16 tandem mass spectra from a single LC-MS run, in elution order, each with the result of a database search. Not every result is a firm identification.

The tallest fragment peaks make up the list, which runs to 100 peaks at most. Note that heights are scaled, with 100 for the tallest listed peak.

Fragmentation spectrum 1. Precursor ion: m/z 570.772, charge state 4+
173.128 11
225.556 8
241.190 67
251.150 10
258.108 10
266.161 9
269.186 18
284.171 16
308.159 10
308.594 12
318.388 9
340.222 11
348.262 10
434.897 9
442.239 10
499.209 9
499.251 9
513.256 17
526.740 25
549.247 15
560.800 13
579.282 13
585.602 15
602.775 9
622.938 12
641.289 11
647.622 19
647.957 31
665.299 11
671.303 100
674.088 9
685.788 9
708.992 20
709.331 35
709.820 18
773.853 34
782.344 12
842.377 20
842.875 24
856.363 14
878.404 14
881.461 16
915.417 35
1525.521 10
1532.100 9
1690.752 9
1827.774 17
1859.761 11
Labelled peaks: 241.190: a2, 258.108: int. AAD, 266.161: y2-H2O, 269.186: b2, 284.171: y2, 340.222: b3, 442.239: y4, 526.740: y10 2+, 579.282: b12 2+, 585.602: y18 3+, 641.289: y13 2+, 647.622: y20 3+, 647.957: y20 3+ M+1, 671.303: y21 3+, 708.992: y22 3+, 709.331: y22 3+ M+1, 709.820: y14 2+, 773.853: y16 2+, 842.377: y17 2+, 842.875: y17 2+ M+1, 915.417: y9
Peptide call: [Acetyl]-ILAADAHGAHGTAHGESAEASHK, likely

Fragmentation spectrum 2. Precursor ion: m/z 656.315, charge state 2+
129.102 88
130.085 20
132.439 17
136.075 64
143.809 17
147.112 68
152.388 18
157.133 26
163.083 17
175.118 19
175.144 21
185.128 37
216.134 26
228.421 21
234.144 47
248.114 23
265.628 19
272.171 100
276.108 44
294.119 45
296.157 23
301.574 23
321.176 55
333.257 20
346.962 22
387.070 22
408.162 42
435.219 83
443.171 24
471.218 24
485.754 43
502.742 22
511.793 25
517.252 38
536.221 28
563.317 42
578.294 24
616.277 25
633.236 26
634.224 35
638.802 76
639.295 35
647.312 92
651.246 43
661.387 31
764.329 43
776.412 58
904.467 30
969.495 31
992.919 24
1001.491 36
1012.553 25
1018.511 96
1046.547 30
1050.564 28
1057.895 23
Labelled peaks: 129.102: y1-H2O, 130.085: y1-NH3, 147.112: y1, 216.134: y2-H2O, 234.144: y2, 276.108: b2-H2O, 294.119: b2, 321.176: y3, 408.162: b3, 435.219: y4, 471.218: int. NQDL, 536.221: b4, 578.294: y10 2+, 633.236: b5-H2O, 634.224: b5-NH3, 647.312: precursor-H2O 2+, 651.246: b5, 661.387: y6, 764.329: b6, 776.412: y7, 904.467: y8, 1001.491: y9-NH3, 1018.511: y9
Peptide call: [Formyl]-QHNQDLINSSK, probable
Calculated mass: 1310.6215 Da; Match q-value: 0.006; Source protein: OmpA/MotB domain protein (Fjoh_2921, A5FFS2); Residues: 63-73; Order not shown by the fragments: none

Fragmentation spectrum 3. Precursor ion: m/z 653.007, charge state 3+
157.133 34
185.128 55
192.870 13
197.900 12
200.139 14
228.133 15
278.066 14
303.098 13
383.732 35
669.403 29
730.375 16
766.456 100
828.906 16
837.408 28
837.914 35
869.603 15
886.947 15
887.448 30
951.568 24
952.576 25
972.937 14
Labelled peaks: 157.133: a2, 185.128: b2, 383.732: y7 2+, 669.403: y6, 766.456: y7, 828.906: y15-NH3 2+, 837.408: y15 2+, 837.914: y15 2+ M+1, 886.947: y16 2+, 887.448: y16 2+ M+1, 951.568: y9, 952.576: y9 M+1
Peptide call: LAVTNNYDN[Deamidated]GKPPATRPK, likely

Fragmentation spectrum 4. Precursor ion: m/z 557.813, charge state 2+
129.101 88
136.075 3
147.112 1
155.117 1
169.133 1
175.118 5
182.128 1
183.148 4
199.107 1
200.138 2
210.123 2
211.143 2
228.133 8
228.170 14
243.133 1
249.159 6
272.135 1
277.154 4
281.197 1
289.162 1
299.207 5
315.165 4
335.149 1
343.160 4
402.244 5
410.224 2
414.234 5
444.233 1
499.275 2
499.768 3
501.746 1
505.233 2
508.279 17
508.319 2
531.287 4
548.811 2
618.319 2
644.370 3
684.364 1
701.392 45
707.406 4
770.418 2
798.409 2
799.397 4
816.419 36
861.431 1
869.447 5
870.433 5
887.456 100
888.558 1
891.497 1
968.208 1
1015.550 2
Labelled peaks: 175.118: y1, 200.138: int. KA, 211.143: b2-NH3, 228.133: int. LN, 228.170: b2, 243.133: int. IE, 272.135: y2-NH3, 281.197: b3-H2O, 289.162: y2, 299.207: b3, 315.165: int. KAN[Deamidated], 402.244: y3, 414.234: b4, 444.233: y8 2+, 499.275: y9-H2O 2+, 499.768: y9-NH3 2+, 508.279: y9 2+, 531.287: y4, 548.811: precursor-H2O 2+, 644.370: y5, 684.364: y6-NH3, 701.392: y6, 798.409: y7-H2O, 799.397: y7-NH3, 816.419: y7, 869.447: y8-H2O, 870.433: y8-NH3, 887.456: y8, 1015.550: y9
Peptide call: VKAN[Deamidated]GIELNR, confident
Calculated mass: 1113.6142 Da; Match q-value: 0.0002; Source protein: Large ribosomal subunit protein bL20 (rplT, A5FP04); Residues: 83-92; Order not shown by the fragments: none

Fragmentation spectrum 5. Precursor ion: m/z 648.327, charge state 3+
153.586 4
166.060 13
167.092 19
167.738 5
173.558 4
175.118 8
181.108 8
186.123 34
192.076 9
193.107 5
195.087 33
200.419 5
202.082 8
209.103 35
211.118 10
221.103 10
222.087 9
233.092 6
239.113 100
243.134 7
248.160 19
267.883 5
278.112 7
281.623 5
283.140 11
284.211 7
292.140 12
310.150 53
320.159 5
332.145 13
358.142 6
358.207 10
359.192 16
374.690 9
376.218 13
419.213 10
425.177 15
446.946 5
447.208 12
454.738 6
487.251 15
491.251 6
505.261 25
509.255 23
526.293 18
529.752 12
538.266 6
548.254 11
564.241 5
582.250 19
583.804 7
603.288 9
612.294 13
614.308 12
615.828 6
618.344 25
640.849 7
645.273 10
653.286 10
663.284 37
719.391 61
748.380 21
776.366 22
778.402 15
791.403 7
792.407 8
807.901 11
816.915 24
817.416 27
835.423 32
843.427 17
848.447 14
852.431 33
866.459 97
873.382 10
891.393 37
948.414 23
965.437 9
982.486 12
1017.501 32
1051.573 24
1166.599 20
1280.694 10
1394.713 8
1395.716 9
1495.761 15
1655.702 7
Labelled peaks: 181.108: int. HA-CO, 186.123: int. GK, 209.103: int. HA, 211.118: a2, 221.103: b2-H2O, 239.113: b2, 243.134: int. LE, 248.160: y2, 292.140: b3-H2O, 310.150: b3, 332.145: b6 2+, 358.207: y3-H2O, 359.192: y3-NH3, 376.218: y3, 419.213: a4, 425.177: int. AHTD, 447.208: b4, 487.251: y4-H2O, 491.251: int. FTLE, 505.261: y4, 526.293: y9 2+, 529.752: b10-H2O 2+, 548.254: b5, 583.804: y10 2+, 603.288: b11-H2O 2+, 612.294: b11 2+, 614.308: y16 3+, 618.344: y5, 645.273: b6-H2O, 663.284: b6, 719.391: y6, 748.380: y13 2+, 776.366: b7, 807.901: y14-H2O 2+, 816.915: y14 2+, 817.416: y14 2+ M+1, 843.427: y15-H2O 2+, 848.447: y7-H2O, 852.431: y15 2+, 866.459: y7, 873.382: b8-H2O, 891.393: b8, 948.414: b9, 1051.573: y9, 1166.599: y10, 1394.713: y12, 1395.716: y12 M+1, 1495.761: y13
Peptide call: THAHTDIN[Deamidated]GKFTLEQTK at M+1, probable
Calculated mass: 1940.9592 Da; Source protein: TonB-dependent receptor (Fjoh_3901, A5FD15); Residues: 45-61; Order not shown by the fragments: T16-K17

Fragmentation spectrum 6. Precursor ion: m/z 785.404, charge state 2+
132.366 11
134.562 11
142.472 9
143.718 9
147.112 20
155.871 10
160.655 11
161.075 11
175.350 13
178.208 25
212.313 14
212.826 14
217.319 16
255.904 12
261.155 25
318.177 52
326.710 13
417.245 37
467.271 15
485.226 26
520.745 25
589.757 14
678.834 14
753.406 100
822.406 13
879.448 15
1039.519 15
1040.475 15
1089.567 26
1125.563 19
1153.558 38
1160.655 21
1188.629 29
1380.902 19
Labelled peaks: 147.112: y1, 261.155: y2, 318.177: y3, 417.245: y4, 467.271: b4, 485.226: b8 2+, 520.745: b9 2+, 753.406: precursor-CH4SO 2+, 822.406: b7, 1040.475: b9, 1089.567: b10-CH4SO, 1125.563: a10, 1153.558: b10, 1188.629: b11-CH4SO
Peptide call: [Delta:H(2)C(2)]-VGRQPEEM[Oxidation]AIVGNK, likely

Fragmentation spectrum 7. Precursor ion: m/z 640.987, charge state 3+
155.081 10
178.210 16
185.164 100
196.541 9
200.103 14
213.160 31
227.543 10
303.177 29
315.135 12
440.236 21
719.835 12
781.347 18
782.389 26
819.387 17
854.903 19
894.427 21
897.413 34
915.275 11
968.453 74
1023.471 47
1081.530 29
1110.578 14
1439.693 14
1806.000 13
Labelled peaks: 185.164: a2, 200.103: int. AGA, 213.160: b2, 303.177: y3, 440.236: y4, 719.835: y13 2+, 782.389: y7, 819.387: y16 2+, 854.903: y17 2+, 897.413: y8, 968.453: y9, 1081.530: y10
Peptide call: VIAGAAN[Deamidated]NQLADENVHGAR, possible; alternatively VIAGAANN[Deamidated]QLADENVHGAR, possible; alternatively VIAGAANNQ[Deamidated]LADENVHGAR, unlikely
Localization is not certain.
Source protein: Leucine dehydrogenase (Fjoh_2201, A5FHT8); Residues: 294-312

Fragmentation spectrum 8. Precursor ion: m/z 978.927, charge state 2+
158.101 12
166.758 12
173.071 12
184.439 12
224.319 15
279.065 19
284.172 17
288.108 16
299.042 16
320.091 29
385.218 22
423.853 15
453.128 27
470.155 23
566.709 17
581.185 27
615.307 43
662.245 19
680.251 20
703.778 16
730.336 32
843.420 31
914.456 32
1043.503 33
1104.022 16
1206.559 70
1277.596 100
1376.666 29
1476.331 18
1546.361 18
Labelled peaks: 279.065: int. M[Dioxidation]D, 284.172: y2, 320.091: b3-H2O, 385.218: y3, 453.128: b4, 581.185: b5, 615.307: y5, 662.245: b6-H2O, 680.251: b6, 730.336: y6, 843.420: y7, 914.456: y8, 1043.503: y9, 1206.559: y10, 1277.596: y11, 1376.666: y12
Peptide call: SSM[Dioxidation]DQVAYEALDTETHK, probable
Calculated mass: 1955.8419 Da; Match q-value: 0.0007; Source protein: Lipid/polyisoprenoid-binding YceI-like domain-containing protein (Fjoh_1781, A5FJ05); Residues: 86-102; Order not shown by the fragments: S1-D4, T13-E14, H16-K17

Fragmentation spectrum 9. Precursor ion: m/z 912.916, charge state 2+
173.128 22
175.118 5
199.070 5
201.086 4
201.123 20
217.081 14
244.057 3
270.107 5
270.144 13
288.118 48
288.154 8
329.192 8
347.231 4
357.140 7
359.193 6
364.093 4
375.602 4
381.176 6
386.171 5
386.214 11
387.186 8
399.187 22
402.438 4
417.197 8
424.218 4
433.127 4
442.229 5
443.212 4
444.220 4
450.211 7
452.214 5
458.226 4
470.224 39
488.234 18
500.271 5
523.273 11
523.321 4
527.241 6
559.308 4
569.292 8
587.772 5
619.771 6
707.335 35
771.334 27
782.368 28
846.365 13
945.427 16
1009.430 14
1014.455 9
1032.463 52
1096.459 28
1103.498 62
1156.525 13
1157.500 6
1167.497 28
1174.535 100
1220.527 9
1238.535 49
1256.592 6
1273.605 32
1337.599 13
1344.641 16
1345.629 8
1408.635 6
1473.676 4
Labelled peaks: 173.128: a2, 175.118: y1, 201.123: b2, 270.107: int. SEA-H2O, 270.144: b3-H2O, 288.118: int. SEA, 288.154: b3, 329.192: y3-CH4SO, 386.214: y4-CH4SO, 387.186: int. SEAV, 399.187: b4-H2O, 417.197: b4, 450.211: y4, 470.224: b5-H2O, 488.234: b5, 523.273: y5-CH4SO, 569.292: b6-H2O, 587.772: y11-CH4SO 2+, 619.771: y11 2+, 782.368: y7-CH4SO, 846.365: y7, 945.427: y8-CH4SO, 1009.430: y8, 1032.463: y9-CH4SO, 1096.459: y9, 1103.498: y10-CH4SO, 1167.497: y10, 1174.535: y11-CH4SO, 1220.527: y11-H2O, 1238.535: y11, 1273.605: y12-CH4SO, 1337.599: y12, 1344.641: y13-CH4SO, 1408.635: y13, 1473.676: y14-CH4SO
Peptide call: SLSEAVAASYGW[Oxidation]HGAM[Oxidation]R, likely; alternatively SLSEAVAASYGWH[Oxidation]GAM[Oxidation]R, unlikely
Localization is not certain.

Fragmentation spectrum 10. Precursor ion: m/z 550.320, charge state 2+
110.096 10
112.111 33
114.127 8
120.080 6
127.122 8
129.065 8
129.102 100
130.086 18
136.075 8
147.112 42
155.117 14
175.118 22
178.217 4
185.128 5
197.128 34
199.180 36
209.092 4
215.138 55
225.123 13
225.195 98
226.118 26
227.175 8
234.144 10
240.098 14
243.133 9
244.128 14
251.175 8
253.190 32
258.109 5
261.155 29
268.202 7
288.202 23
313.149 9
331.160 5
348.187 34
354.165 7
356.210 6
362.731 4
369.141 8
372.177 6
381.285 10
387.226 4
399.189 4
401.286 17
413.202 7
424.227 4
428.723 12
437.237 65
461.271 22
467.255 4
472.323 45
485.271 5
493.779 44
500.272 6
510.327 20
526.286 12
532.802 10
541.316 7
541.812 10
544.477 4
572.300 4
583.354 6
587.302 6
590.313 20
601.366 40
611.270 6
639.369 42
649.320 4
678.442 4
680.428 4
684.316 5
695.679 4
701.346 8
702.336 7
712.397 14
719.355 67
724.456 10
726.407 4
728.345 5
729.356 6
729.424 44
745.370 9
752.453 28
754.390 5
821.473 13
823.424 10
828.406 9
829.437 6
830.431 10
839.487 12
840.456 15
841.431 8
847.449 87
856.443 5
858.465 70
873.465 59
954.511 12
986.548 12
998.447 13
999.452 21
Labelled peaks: -
Peptide call: unassigned

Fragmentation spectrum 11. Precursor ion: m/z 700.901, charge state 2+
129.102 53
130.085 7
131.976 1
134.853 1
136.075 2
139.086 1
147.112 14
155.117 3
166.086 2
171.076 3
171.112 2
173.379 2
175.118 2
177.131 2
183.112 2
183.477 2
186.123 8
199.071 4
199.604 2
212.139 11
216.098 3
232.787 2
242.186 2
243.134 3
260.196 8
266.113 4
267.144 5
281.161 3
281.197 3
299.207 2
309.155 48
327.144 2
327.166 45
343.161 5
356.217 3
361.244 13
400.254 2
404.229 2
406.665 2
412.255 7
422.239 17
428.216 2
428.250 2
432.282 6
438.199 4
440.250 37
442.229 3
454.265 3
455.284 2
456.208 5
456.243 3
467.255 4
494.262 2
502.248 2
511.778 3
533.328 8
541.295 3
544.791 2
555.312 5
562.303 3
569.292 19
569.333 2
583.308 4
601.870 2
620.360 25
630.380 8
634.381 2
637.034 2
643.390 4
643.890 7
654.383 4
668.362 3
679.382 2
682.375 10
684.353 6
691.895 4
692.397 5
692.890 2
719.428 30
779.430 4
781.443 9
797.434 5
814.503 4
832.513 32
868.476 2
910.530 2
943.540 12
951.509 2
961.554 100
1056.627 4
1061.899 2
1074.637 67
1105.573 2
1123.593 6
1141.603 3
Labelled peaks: 129.102: y1-H2O, 130.085: y1-NH3, 147.112: y1, 171.076: a2, 186.123: int. GK, 199.071: b2, 242.186: y2-H2O, 243.134: int. IE, 260.196: y2, 299.207: int. GKI, 309.155: b3-H2O, 327.166: b3, 356.217: int. IEI, 361.244: y3, 412.255: a4, 422.239: b4-H2O, 428.250: int. GKIE, 432.282: y4, 440.250: b4, 455.284: int. IEIV, 511.778: b10-H2O 2+, 533.328: y5, 541.295: a5, 562.303: b11-H2O 2+, 569.292: b5, 601.870: y11 2+, 620.360: y6, 630.380: y12 2+, 654.383: a6, 682.375: b6, 691.895: precursor-H2O 2+, 692.397: precursor-H2O 2+ M+1, 719.428: y7, 781.443: b7, 814.503: y8-H2O, 832.513: y8, 868.476: b8, 943.540: y9-H2O, 951.509: b9-H2O, 961.554: y9, 1056.627: y10-H2O, 1074.637: y10, 1123.593: b11-H2O, 1141.603: b11
Peptide call: [Delta:H(2)C(2)]-DGKIEIVSTATIK, probable
Calculated mass: 1399.7922 Da; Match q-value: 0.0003; Source protein: GldJ (gldJ, A5FJM9); Residues: 394-406; Order not shown by the fragments: none

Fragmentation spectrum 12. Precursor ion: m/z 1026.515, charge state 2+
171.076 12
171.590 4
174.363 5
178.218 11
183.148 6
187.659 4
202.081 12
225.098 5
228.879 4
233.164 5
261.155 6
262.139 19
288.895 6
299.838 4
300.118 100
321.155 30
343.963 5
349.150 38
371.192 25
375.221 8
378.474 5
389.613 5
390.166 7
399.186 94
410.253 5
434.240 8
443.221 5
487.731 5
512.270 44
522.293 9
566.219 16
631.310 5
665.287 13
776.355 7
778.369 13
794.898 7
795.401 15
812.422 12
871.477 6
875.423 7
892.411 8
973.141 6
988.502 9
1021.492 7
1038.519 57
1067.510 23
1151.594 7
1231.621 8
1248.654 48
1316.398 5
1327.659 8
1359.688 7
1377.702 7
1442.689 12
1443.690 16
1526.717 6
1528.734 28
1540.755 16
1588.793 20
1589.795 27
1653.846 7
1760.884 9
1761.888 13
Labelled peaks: 171.076: b2, 225.098: int. SH, 261.155: y2, 300.118: b3, 371.192: a4, 390.166: int. YEP, 399.186: b4, 512.270: b5, 566.219: int. PESHD, 665.287: int. PESHDV, 795.401: y7-NH3, 812.422: y7, 1021.492: y9-NH3, 1038.519: y9, 1151.594: y10, 1231.621: y11-NH3, 1248.654: y11, 1359.688: y12-H2O, 1377.702: y12, 1540.755: y13, 1653.846: y14
Peptide call: [Delta:H(2)C(2)]-SGEVIYEPIPESHDVLNK, probable
Calculated mass: 2051.0211 Da; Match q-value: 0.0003; Source protein: Candidate bifunctional family GT51 beta-glycosyltransferase/PBP transpeptidase (Candidate murein polymerase) Glycosyltransferase family 51 (Fjoh_0889, A5FLJ8); Residues: 599-616; Order not shown by the fragments: S1-G2, P10-E11, S12-L16, N17-K18

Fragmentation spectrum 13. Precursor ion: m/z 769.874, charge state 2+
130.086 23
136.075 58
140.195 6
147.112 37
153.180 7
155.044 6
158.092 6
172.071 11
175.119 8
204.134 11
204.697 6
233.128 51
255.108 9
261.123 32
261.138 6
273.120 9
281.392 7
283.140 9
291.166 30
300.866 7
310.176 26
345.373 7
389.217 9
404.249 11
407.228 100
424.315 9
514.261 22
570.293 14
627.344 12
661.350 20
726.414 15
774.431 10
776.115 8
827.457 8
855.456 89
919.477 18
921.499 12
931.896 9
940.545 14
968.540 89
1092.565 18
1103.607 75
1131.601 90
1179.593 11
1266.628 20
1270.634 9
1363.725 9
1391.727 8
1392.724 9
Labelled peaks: 130.086: y1-NH3, 147.112: y1, 155.044: b2-NH3, 172.071: b2, 204.134: y2, 255.108: b3-H2O, 273.120: b3, 291.166: y3, 404.249: y4, 661.350: y6, 774.431: y7, 921.499: y8, 1092.565: y10, 1179.593: y11, 1266.628: y12
Peptide call: NGTSSGNFLNE[Methyl]LSGK, probable
Calculated mass: 1537.7372 Da; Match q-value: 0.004; Source protein: SusC-like TonB-dependent receptor (Fjoh_0403, A5FMY7); Residues: 133-147; Order not shown by the fragments: N1-G2, G6-N7, N10-E11

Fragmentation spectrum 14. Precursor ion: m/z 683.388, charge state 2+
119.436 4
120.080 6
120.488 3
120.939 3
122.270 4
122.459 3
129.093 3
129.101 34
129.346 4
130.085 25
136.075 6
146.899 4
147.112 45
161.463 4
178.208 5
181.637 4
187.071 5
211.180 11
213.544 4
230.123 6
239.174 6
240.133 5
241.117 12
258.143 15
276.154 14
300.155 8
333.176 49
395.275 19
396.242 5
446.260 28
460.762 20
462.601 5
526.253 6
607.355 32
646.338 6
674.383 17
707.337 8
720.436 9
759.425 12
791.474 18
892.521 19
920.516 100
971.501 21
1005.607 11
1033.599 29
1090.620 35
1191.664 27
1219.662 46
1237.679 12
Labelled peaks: 129.101: y1-H2O, 130.085: y1-NH3, 147.112: y1, 187.071: int. GE, 211.180: a2, 239.174: b2, 258.143: y2-H2O, 276.154: y2, 300.155: int. DIA, 333.176: y3, 395.275: b3, 396.242: b7 2+, 446.260: y4, 460.762: b8 2+, 526.253: int. PDIAE, 607.355: b5, 646.338: y6, 674.383: precursor-H2O 2+, 720.436: b6, 759.425: y7, 791.474: b7, 892.521: a8, 920.516: b8, 971.501: y9, 1005.607: a9, 1033.599: b9, 1090.620: b10, 1191.664: a11, 1219.662: b11
Peptide call: [Delta:H(2)C(2)]-VLRPDIAELGEK, probable
Calculated mass: 1364.7664 Da; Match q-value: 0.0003; Source protein: Membrane protein insertase YidC (yidC, A5FHA5); Residues: 415-426; Order not shown by the fragments: V1-L2, P4-D5

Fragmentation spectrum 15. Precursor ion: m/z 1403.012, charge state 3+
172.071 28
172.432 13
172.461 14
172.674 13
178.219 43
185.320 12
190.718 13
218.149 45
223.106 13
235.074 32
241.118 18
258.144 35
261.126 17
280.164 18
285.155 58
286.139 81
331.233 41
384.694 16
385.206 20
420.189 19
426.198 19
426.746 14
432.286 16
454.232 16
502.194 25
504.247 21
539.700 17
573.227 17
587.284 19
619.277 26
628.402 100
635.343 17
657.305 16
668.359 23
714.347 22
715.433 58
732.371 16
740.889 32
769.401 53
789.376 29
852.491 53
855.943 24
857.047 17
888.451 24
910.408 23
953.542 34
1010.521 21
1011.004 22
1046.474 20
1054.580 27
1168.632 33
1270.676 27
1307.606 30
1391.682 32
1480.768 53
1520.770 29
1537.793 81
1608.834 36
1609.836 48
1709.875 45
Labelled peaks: 172.071: int. NG, 218.149: y2, 235.074: int. SM[Oxidation], 258.144: a3, 261.126: int. M[Oxidation]L, 285.155: int. GNL, 286.139: b3, 331.233: y3, 385.206: b4, 426.746: y8 2+, 454.232: b5-H2O, 619.277: b6, 628.402: y6, 635.343: y12 2+, 668.359: b7-CH4SO, 714.347: b7-H2O, 715.433: y7, 740.889: y14 2+, 769.401: y15 2+, 789.376: b8, 852.491: y8, 888.451: b9, 953.542: y9, 1010.521: y19 2+, 1054.580: y10, 1168.632: y11, 1480.768: y14, 1520.770: y15-NH3, 1537.793: y15, 1608.834: y16, 1609.836: y16 M+1, 1709.875: y17
Peptide call: N[Deamidated]GLVSM[Oxidation]LGVTNGNLNQSNEEVFYTAGPNTNTTHSPSILAK, likely

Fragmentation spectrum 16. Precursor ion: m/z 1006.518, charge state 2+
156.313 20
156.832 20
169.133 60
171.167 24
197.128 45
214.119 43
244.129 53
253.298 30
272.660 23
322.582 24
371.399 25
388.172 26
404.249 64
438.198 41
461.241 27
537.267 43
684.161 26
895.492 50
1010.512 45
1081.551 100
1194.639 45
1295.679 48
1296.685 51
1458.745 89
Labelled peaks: 169.133: int. PV-CO, 197.128: int. PV, 214.119: int. VN, 244.129: b3, 404.249: y4, 438.198: b5-NH3, 461.241: int. PVYT, 537.267: b6-NH3, 895.492: y9, 1010.512: y10, 1081.551: y11, 1194.639: y12, 1295.679: y13, 1296.685: y13 M+1, 1458.745: y14
Peptide call: SGVNPVYTLADSASFVSGLK, probable
Calculated mass: 2011.0262 Da; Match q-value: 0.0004; Source protein: 4Fe-4S ferredoxin, iron-sulfur binding domain protein (Fjoh_1635, A5FJF2); Residues: 407-426; Order not shown by the fragments: S1-V3, N4-V6, S12-V16, S17-K20

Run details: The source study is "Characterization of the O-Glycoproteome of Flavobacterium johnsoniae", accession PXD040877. This one is from Flavobacterium johnsoniae UW101. The sample: strain: UW101; extract: SDS-PAGE gel bands, trypsin digest. Enzymatic digestion was performed using trypsin. Instrument | Orbitrap Fusion Lumos.